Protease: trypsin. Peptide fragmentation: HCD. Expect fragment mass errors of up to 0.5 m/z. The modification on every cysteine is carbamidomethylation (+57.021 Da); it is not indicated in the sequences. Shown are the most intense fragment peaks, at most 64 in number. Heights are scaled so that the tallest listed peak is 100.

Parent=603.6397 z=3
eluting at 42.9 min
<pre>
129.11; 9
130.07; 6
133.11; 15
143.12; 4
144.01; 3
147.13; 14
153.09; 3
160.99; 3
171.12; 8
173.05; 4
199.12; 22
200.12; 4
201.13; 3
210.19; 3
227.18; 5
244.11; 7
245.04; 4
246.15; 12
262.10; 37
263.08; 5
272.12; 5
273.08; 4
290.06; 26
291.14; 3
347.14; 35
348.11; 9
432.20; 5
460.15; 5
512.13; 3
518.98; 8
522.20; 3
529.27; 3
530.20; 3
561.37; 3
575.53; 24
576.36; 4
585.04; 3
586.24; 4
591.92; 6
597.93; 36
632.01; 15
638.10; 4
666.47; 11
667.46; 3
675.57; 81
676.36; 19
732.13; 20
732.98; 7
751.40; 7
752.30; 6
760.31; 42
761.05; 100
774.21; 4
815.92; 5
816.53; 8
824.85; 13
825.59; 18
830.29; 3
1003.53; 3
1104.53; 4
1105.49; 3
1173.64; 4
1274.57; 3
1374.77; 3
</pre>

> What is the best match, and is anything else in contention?
- CEGLSILNRGSSGMTVK	99%

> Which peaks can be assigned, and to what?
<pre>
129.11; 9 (y1-H2O)
130.07; 6 (unassigned)
133.11; 15 (a1)
143.12; 4 (unassigned)
144.01; 3 (unassigned)
147.13; 14 (y1)
153.09; 3 (unassigned)
160.99; 3 (unassigned)
171.12; 8 (unassigned)
173.05; 4 (unassigned)
199.12; 22 (unassigned)
200.12; 4 (unassigned)
201.13; 3 (unassigned)
210.19; 3 (unassigned)
227.18; 5 (unassigned)
244.11; 7 (unassigned)
245.04; 4 (unassigned)
246.15; 12 (y2)
262.10; 37 (a2)
263.08; 5 (unassigned)
272.12; 5 (b2-H2O)
273.08; 4 (unassigned)
290.06; 26 (b2)
291.14; 3 (unassigned)
347.14; 35 (y3 or b3)
348.11; 9 (unassigned)
432.20; 5 (a4)
460.15; 5 (b4)
512.13; 3 (unassigned)
518.98; 8 (y10++)
522.20; 3 (b9++)
529.27; 3 (b5-H2O)
530.20; 3 (unassigned)
561.37; 3 (unassigned)
575.53; 24 (y11++)
576.36; 4 (unassigned)
585.04; 3 (unassigned)
586.24; 4 (unassigned)
591.92; 6 (unassigned)
597.93; 36 (precursor-H2O+++)
632.01; 15 (y12++)
638.10; 4 (unassigned)
666.47; 11 (b13++ or y13-H2O++)
667.46; 3 (unassigned)
675.57; 81 (y13++)
676.36; 19 (unassigned)
732.13; 20 (y14++ or b14++)
732.98; 7 (unassigned)
751.40; 7 (y15-H2O++)
752.30; 6 (unassigned)
760.31; 42 (y15++)
761.05; 100 (unassigned)
774.21; 4 (unassigned)
815.92; 5 (y16-H2O++)
816.53; 8 (unassigned)
824.85; 13 (y16++)
825.59; 18 (unassigned)
830.29; 3 (unassigned)
1003.53; 3 (unassigned)
1104.53; 4 (unassigned)
1105.49; 3 (unassigned)
1173.64; 4 (unassigned)
1274.57; 3 (b12)
1374.77; 3 (unassigned)
</pre>

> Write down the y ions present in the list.
y1, y2, y10, y11, y12, y13, y15 and y16.

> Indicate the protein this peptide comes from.
Major seminal plasma glycoprotein PSP-I (P35495), residues 95 to 111 (shared; other genes: 3).